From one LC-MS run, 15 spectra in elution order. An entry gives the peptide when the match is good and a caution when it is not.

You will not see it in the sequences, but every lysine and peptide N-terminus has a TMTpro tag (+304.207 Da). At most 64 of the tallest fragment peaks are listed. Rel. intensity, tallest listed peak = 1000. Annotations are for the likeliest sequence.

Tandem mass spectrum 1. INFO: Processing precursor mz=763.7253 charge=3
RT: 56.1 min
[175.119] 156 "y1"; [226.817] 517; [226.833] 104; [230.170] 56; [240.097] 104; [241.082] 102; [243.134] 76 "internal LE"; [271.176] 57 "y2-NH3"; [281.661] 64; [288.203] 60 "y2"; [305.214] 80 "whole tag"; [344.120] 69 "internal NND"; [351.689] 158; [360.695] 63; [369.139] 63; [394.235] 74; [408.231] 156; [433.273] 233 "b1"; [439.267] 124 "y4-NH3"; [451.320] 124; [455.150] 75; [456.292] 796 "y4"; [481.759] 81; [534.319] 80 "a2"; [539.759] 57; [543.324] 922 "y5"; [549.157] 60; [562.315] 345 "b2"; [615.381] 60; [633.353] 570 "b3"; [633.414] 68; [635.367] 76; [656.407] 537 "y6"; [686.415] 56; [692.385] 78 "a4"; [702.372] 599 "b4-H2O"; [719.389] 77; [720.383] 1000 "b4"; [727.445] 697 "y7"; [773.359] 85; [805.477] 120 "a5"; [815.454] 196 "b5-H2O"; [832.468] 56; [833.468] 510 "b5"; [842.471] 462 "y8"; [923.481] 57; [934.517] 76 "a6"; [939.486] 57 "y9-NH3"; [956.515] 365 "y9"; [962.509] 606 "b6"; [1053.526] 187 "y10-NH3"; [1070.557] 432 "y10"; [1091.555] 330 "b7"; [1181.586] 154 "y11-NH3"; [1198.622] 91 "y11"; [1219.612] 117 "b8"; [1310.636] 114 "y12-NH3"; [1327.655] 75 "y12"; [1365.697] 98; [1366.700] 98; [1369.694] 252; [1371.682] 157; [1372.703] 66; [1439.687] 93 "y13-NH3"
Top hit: QQ[+0.9840]ASLEEQNNDALSPAIR
Certainty: 0.95
Calculated monoisotopic mass: 2288.1569 Da | Precursor error: -1.2 ppm | Observed mass: 2288.154 Da | Order taken from the database: P15-A16

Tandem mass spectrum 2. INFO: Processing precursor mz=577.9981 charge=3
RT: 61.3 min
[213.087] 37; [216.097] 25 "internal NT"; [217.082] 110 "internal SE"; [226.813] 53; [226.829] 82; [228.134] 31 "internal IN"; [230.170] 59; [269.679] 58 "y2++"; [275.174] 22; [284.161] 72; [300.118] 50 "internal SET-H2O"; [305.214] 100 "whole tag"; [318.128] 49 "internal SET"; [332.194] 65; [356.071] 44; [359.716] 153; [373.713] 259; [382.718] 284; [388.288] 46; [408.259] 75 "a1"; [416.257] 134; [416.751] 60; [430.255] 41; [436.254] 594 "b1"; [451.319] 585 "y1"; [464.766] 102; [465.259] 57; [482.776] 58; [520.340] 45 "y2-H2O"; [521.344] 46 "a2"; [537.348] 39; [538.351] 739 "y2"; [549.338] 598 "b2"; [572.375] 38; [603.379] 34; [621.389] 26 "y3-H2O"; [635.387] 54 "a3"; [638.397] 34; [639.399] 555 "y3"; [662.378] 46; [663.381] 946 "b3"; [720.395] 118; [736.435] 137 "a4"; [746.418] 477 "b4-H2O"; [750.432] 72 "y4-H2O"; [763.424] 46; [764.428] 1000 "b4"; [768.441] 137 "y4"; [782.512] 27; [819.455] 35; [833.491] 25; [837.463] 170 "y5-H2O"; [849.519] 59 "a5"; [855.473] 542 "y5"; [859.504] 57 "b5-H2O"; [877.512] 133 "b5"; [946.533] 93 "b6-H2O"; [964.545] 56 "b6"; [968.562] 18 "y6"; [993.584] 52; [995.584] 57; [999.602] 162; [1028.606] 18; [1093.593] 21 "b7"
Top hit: MINTISETSK
Certainty: 0.99
Calculated monoisotopic mass: 1730.9734 Da | Precursor error: -0.5 ppm | Source protein: Putative response regulatory protein (Bd1347, Q6MNB3) | Residues: 18-27 | Observed mass: 1730.972 Da | Order taken from the database: none

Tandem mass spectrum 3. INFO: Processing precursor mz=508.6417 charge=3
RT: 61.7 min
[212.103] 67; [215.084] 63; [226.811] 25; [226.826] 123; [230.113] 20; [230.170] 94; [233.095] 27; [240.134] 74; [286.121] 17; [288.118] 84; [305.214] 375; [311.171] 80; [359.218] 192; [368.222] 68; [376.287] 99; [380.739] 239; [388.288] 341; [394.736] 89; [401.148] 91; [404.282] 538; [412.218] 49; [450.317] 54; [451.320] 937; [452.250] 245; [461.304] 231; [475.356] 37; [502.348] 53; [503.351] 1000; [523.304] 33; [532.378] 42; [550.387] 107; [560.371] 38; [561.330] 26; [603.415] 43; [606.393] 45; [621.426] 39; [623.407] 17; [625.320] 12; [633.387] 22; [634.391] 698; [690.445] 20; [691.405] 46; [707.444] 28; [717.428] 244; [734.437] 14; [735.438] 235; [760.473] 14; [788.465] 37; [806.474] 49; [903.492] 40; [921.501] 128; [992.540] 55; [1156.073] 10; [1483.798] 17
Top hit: unassigned
Observed mass: 1522.903 Da

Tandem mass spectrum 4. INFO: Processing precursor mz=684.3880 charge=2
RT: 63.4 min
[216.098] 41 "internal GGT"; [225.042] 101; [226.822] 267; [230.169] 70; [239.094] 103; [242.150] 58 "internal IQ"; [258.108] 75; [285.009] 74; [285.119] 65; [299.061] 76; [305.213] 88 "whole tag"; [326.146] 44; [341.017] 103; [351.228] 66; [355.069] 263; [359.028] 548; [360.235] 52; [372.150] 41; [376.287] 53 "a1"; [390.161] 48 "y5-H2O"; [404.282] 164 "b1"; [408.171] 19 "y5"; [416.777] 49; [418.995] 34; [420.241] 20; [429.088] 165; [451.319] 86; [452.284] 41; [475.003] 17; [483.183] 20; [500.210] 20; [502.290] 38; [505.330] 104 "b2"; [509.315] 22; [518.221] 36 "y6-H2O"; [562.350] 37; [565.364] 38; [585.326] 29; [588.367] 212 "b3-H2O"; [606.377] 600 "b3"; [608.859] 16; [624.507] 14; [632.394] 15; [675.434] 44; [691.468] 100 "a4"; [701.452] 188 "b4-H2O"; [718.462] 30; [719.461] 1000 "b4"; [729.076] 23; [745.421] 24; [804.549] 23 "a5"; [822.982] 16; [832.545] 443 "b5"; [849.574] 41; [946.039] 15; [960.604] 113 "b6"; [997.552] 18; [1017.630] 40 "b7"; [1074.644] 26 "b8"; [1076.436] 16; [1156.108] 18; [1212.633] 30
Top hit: VTTIIQGGTSS
Certainty: 0.99
Calculated monoisotopic mass: 1366.7628 Da | Precursor error: -1.0 ppm | Observed mass: 1366.761 Da | Order taken from the database: T9-S11

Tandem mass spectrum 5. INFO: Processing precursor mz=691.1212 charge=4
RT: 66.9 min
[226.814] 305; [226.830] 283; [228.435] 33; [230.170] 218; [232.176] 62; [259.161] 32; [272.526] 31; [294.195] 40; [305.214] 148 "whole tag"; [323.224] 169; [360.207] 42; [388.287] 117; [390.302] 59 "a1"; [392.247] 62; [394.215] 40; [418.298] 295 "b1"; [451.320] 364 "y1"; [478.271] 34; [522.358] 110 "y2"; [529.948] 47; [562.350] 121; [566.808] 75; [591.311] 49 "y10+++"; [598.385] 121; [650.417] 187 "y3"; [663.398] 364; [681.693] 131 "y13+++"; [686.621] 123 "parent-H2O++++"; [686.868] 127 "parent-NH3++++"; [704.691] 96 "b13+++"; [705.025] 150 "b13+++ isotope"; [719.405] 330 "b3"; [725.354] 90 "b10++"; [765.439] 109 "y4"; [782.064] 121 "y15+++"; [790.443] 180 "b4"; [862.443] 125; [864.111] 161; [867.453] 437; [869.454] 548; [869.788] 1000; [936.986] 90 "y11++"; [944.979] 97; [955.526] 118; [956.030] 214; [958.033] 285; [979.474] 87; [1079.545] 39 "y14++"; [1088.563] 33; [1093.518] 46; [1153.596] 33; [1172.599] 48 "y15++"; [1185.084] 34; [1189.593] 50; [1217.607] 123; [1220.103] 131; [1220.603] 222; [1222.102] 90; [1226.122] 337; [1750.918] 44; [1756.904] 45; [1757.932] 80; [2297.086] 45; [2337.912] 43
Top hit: LWDAVTGQHDKDDQAK with a sodium ion in place of a proton (+21.982 Da) (unlocalised)
Certainty: 0.90
Observed mass: 2760.456 Da

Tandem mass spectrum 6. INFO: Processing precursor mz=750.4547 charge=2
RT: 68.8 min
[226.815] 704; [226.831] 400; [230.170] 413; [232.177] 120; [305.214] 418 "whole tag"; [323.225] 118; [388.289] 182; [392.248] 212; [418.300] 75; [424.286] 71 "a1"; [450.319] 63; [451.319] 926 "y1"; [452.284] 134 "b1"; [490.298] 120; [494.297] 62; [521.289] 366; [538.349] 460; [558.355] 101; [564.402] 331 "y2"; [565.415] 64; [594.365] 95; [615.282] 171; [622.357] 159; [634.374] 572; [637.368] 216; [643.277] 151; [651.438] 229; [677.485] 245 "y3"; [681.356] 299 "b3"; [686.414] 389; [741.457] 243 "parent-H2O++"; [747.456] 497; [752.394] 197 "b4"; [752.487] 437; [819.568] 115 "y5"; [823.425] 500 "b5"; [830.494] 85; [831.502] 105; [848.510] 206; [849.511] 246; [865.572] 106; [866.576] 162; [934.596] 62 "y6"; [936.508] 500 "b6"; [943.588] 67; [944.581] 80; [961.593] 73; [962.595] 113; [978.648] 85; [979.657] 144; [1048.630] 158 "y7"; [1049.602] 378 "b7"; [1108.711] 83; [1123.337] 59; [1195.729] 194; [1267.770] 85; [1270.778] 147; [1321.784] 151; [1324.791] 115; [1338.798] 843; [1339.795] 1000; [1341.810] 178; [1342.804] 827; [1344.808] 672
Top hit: FNN[+0.9840]AAIIK
Certainty: 0.90
Competing matches: FN[+0.9840]NAAIIK (prob. 0.05)
The peaks do not settle the modification site.
Calculated monoisotopic mass: 1498.9005 Da | Precursor error: -3.7 ppm | Observed mass: 1498.895 Da | Order taken from the database: none

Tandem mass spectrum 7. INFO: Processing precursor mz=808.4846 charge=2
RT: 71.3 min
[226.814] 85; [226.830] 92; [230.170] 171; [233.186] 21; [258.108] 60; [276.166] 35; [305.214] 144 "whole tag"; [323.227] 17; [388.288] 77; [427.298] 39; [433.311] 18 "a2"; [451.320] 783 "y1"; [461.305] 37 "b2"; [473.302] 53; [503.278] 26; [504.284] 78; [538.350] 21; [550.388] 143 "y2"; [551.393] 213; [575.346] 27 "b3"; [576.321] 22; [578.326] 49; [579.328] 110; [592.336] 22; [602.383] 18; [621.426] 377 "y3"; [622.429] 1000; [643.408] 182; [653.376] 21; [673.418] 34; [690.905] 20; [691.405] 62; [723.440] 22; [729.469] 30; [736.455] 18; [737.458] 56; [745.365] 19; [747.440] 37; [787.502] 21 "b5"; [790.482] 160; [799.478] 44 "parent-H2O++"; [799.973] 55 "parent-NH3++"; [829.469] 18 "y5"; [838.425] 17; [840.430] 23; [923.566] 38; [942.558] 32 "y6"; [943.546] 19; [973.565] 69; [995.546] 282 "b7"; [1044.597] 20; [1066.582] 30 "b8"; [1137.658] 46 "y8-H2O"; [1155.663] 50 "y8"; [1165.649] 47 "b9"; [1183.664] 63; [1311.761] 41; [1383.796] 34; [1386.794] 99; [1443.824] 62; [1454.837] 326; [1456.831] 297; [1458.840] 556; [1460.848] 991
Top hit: GVNVLADAVK with a sodium ion in place of a proton (+21.982 Da); the site is not settled
Certainty: 0.90
Observed mass: 1614.955 Da

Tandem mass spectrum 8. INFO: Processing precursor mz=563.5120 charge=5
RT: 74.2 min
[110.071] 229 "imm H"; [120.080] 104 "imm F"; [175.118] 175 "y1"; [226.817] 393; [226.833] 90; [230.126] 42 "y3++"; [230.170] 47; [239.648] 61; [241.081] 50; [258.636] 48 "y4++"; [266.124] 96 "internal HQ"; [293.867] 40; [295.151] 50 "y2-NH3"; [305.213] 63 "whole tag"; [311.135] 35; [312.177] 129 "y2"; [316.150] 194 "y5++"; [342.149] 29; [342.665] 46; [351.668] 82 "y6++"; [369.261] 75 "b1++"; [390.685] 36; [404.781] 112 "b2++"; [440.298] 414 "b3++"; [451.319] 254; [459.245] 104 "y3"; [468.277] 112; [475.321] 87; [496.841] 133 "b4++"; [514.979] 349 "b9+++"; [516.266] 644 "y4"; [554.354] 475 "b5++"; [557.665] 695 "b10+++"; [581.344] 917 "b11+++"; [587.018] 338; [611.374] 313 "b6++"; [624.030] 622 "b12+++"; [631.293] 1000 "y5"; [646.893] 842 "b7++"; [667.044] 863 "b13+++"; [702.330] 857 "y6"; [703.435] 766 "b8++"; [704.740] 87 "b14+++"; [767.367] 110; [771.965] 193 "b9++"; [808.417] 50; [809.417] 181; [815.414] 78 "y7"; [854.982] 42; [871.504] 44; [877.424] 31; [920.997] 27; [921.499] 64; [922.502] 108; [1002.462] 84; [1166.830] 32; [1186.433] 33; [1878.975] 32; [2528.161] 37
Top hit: KAAIDNAIHQAQELAN[+0.9840]GFHR
Certainty: 0.90
Calculated monoisotopic mass: 2812.5230 Da | Precursor error: +0.2 ppm | Observed mass: 2812.524 Da | Order taken from the database: none

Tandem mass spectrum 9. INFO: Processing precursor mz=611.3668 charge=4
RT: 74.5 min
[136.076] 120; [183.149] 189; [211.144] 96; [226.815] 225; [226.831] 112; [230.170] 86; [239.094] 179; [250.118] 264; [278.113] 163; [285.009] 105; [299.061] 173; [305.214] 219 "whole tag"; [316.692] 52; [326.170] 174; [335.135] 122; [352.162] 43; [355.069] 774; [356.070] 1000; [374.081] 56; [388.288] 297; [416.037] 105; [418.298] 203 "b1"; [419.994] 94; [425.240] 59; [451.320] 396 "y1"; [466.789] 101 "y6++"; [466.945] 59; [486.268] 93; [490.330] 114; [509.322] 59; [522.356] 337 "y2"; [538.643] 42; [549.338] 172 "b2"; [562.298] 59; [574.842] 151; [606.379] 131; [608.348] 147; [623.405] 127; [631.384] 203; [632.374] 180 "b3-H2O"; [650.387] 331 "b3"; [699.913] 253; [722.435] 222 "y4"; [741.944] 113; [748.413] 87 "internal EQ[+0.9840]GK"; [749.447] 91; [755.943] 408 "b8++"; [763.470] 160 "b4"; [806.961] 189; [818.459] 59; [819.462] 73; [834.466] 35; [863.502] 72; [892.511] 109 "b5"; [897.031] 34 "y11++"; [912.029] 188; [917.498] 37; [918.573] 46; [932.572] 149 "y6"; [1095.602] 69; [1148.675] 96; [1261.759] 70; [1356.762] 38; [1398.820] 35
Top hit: LMTLEQ[+0.9840]GKPLAEAK
Certainty: 0.95
Calculated monoisotopic mass: 2441.4385 Da | Precursor error: -0.2 ppm | Observed mass: 2441.438 Da | Order taken from the database: Q6-K8, P9-L10, A11-E12

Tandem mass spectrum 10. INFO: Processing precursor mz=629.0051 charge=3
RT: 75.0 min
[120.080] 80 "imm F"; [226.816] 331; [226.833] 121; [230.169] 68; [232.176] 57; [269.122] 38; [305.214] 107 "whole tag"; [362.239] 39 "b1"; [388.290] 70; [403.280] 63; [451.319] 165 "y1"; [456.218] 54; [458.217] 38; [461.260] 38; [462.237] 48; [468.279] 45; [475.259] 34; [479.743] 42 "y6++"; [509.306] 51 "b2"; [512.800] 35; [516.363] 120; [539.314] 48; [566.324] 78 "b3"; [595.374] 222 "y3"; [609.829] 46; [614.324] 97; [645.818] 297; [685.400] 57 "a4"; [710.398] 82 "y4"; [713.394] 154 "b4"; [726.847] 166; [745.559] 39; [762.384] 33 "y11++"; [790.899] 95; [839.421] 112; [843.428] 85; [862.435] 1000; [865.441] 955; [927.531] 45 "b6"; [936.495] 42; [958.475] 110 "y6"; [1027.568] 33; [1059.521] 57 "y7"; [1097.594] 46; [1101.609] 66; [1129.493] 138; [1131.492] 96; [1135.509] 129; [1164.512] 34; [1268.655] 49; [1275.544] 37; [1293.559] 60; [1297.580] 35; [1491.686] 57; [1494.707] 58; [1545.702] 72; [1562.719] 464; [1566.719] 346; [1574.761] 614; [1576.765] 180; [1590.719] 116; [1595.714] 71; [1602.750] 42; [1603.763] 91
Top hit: GFGFITPEDGSK with a sodium ion in place of a proton (+21.982 Da) (unlocalised)
Certainty: 0.40
Observed mass: 1883.993 Da

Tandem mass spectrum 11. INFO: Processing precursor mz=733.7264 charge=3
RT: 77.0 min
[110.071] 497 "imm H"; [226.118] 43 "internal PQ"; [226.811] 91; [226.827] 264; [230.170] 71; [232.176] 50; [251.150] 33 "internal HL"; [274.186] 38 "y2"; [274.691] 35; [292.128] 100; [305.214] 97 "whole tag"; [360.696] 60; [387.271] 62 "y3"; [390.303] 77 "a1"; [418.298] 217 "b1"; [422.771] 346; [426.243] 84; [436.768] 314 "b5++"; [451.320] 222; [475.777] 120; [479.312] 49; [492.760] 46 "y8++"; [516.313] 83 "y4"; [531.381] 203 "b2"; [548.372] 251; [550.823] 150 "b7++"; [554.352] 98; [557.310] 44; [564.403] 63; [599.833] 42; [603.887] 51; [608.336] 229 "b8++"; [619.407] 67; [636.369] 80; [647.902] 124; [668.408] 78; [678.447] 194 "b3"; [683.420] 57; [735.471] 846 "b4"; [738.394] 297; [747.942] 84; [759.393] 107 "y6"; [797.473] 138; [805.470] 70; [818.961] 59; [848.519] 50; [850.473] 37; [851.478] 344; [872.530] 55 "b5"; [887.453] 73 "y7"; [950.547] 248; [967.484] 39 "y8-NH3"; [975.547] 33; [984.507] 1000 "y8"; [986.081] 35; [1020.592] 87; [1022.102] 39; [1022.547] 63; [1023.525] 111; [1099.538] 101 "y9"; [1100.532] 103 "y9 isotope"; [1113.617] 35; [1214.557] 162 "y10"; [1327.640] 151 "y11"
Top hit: ILFGHLDDPQNQ[+0.9840]ELVR
Certainty: 0.70
Competing matches: ILFGHLDDPQN[+0.9840]QELVR (prob. 0.25)
The peaks do not settle the modification site.
Source protein: Aconitate hydratase A (leuC, Q6MJJ3) | Residues: 40-55 | Observed mass: 2198.157 Da

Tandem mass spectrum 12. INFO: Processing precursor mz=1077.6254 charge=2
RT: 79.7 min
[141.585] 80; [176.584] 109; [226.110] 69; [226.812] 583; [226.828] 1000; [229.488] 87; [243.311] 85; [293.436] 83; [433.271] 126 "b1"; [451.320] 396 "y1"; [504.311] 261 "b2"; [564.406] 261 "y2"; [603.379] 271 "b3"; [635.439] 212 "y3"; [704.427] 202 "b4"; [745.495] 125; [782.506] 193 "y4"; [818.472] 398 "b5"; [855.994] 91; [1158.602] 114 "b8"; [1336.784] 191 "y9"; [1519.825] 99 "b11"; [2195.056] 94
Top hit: QAVTNPQN[+0.9840]TLFAIK
Certainty: 0.65
Competing matches: QAVTNPQ[+0.9840]NTLFAIK (prob. 0.35)
The peaks do not settle the modification site.
Observed mass: 2153.236 Da

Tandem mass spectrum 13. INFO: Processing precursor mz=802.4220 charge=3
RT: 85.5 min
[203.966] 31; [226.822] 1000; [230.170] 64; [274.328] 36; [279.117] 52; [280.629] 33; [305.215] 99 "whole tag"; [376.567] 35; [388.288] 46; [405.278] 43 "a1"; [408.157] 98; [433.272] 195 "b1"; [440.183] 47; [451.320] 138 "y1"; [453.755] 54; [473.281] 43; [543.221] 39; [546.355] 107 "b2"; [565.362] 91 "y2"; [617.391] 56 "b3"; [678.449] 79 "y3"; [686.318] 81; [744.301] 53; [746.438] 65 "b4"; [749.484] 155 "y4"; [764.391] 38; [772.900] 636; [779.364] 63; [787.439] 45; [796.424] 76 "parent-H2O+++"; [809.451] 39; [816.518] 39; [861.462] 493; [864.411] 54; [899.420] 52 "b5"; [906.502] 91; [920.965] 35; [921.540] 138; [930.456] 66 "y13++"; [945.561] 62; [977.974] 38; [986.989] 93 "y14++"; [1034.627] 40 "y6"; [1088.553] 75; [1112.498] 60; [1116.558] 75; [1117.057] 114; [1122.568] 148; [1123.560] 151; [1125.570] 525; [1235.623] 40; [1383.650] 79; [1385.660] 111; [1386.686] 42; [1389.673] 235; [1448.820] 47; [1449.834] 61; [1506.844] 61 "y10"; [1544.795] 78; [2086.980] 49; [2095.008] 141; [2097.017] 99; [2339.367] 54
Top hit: QLAEDPFNNWVALNK, carrying a potassium ion in place of a proton (+37.956 Da) at an undetermined site
Certainty: 0.90
Observed mass: 2404.244 Da

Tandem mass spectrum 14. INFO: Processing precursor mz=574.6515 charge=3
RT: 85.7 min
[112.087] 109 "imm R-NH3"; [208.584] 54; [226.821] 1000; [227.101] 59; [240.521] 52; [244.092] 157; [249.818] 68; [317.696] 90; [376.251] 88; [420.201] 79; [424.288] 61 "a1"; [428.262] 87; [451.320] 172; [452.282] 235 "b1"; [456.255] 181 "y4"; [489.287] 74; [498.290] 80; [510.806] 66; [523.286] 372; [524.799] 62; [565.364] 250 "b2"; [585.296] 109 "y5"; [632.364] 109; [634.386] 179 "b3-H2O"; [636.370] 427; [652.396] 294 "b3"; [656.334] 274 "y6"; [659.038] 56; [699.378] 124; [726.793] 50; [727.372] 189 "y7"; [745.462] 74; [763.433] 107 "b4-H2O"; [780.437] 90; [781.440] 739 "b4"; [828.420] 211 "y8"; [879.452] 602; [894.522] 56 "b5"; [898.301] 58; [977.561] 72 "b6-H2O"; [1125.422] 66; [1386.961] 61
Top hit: FLSELTAAEGLE[-18.0106]R
Certainty: 0.85
Calculated monoisotopic mass: 1720.9320 Da | Precursor error: +0.4 ppm | Observed mass: 1720.933 Da | Order taken from the database: G10-R13

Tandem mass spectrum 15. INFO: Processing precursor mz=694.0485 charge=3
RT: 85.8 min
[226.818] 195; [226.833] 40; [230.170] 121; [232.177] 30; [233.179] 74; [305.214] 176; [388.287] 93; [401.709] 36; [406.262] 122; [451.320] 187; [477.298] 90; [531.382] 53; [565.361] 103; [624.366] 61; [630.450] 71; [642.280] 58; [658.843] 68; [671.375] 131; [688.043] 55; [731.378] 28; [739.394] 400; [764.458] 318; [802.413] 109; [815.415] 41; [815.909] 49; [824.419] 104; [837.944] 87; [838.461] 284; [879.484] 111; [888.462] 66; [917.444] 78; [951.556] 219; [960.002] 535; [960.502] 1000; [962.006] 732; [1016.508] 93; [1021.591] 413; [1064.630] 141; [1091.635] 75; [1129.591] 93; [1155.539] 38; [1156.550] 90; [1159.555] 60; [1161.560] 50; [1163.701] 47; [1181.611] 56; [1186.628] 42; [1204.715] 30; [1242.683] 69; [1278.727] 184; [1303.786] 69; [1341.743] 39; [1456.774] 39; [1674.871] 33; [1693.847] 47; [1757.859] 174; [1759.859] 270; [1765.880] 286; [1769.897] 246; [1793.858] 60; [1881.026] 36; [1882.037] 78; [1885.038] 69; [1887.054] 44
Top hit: unassigned
Observed mass: 2079.124 Da

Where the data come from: The digest was prepared with trypsin. Instrument: Orbitrap Fusion Lumos.